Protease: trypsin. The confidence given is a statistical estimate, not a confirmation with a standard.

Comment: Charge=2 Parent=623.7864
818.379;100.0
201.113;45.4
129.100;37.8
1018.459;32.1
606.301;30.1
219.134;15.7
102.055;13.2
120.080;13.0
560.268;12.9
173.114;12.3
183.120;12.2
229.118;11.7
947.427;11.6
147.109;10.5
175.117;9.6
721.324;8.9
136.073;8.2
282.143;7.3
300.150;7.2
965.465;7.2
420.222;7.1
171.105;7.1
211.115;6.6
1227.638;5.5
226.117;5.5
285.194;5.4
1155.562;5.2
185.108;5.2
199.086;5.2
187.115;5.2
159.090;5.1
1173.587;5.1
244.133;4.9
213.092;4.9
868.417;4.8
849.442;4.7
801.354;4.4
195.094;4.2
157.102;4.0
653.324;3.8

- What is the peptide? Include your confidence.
  EVAEPDWSSAR
Match confidence: 0.99

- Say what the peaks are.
  a1 102.055, imm. W 159.090, y1 175.117, b2 229.118, b3-H2O 282.143, b3 300.150, y4 420.222, y5 606.301, y6 721.324, y7-NH3 801.354, y7 818.379, y8 947.427, y9 1018.459

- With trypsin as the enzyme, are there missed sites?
  Missed cleavages: none.

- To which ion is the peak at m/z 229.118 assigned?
  m/z 229.118 = b2; the first 2 residues (EV), charge 1+.

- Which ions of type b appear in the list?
  b2 and b3.